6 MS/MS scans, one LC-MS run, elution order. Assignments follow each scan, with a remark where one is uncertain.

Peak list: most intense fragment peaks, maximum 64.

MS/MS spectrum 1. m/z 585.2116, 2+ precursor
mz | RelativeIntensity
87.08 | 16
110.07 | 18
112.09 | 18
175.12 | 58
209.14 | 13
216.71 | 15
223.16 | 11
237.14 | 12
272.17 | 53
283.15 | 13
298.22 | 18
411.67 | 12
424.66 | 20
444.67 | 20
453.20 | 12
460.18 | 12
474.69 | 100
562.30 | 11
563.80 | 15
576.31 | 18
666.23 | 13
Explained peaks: no ion series assigned
Sequence: unidentified

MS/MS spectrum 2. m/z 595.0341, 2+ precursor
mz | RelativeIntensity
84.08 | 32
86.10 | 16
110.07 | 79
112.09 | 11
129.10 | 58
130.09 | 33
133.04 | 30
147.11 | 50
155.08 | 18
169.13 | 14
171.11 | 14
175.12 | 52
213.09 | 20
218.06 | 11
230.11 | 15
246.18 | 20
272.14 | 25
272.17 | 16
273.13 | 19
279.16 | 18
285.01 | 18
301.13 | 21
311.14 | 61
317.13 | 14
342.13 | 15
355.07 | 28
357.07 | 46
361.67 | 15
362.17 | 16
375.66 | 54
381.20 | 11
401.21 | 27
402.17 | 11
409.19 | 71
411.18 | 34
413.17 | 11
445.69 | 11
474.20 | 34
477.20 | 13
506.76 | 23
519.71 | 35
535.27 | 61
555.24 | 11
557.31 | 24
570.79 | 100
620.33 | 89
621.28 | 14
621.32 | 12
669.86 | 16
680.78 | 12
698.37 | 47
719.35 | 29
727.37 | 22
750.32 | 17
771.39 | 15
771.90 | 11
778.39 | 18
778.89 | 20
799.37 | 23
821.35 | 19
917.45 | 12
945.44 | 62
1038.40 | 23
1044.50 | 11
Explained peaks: no ion series assigned
Sequence: unknown

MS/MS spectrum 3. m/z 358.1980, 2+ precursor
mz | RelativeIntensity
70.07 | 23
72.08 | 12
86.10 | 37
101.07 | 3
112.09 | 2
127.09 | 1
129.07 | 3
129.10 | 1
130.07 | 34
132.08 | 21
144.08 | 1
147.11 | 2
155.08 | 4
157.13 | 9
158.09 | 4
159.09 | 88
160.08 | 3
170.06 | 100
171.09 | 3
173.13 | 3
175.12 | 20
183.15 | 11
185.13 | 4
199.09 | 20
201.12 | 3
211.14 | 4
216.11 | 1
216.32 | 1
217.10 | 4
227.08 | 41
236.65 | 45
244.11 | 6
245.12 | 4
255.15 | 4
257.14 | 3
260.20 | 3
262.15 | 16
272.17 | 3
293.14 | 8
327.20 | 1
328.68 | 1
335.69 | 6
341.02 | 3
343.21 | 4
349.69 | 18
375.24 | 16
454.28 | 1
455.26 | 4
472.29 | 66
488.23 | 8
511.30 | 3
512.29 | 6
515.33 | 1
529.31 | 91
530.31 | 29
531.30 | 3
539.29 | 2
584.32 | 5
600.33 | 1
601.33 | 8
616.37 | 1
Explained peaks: no ion series assigned
Sequence: not identified

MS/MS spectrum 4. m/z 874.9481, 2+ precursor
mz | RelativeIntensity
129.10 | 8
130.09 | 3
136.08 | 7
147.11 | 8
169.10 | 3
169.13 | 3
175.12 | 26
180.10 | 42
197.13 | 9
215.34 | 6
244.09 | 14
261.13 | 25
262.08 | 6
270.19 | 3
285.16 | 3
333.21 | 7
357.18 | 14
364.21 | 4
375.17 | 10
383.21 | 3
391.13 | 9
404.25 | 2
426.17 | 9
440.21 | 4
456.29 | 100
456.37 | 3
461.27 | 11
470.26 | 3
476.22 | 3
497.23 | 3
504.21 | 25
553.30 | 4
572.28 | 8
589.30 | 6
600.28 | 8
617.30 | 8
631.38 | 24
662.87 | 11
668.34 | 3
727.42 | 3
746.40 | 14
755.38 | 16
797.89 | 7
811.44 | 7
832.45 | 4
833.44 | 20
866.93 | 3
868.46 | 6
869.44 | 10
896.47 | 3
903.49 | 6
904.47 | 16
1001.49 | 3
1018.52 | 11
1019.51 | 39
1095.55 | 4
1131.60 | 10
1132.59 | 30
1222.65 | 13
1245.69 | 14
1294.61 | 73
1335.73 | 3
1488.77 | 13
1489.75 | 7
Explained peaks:
| m/z | ion |
|---|---|
| 129.10 | y1-H2O |
| 130.09 | y1-NH3 |
| 147.11 | y1 |
| 197.13 | b2-CH4SO |
| 261.13 | b2 |
| 285.16 | internal-NGL |
| 333.21 | y3 |
| 357.18 | internal-NEL |
| 375.17 | b3 |
| 391.13 | internal-M[+15.9949]NE |
| 404.25 | y4 |
| 440.21 | b4-CH4SO |
| 461.27 | y5 |
| 470.26 | internal-NELI |
| 476.22 | a4 |
| 504.21 | b4 |
| 553.30 | b5-CH4SO |
| 589.30 | a5 |
| 600.28 | b5-NH3 |
| 617.30 | b5 |
| 631.38 | y7 |
| 832.45 | y9 |
| 903.49 | y10 |
| 1001.49 | y11-NH3 |
| 1018.52 | y11 |
| 1131.60 | y12 |
| 1132.59 | y12 13C |
Sequence: LM[+15.9949]NELIDASNGLGASVK as its M+1 isotope, probability 90%
Bonds covered: 12 of 16

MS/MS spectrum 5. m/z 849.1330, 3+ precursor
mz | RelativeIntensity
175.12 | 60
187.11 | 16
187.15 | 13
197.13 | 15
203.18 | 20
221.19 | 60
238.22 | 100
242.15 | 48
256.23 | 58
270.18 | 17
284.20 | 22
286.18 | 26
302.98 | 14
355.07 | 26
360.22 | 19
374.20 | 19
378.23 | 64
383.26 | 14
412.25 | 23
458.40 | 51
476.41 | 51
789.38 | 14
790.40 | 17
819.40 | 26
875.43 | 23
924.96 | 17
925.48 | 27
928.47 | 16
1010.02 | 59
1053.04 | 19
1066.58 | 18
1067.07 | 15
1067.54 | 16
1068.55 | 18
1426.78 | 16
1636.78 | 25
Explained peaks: no ion series assigned
Sequence: unassigned

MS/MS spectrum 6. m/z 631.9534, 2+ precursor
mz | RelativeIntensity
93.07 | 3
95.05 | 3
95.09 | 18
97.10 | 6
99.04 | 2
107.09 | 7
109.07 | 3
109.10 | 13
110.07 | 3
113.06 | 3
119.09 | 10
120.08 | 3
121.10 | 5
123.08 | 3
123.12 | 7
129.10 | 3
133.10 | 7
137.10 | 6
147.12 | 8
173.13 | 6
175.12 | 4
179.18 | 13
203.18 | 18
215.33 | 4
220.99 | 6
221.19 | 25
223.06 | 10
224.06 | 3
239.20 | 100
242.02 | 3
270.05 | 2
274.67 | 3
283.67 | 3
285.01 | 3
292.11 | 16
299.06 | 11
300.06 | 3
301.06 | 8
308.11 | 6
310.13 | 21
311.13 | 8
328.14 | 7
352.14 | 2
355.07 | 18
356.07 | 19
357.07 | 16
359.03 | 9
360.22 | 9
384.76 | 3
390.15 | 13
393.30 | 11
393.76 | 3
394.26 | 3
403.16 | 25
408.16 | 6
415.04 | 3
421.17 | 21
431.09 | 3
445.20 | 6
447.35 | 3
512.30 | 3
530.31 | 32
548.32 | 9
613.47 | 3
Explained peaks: no ion series assigned
Sequence: no reliable match

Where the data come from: The origin of the sample is Frankia alni ACN14a. The sample: strain: ACN14a. Digested with trypsin. The instrument was Q Exactive.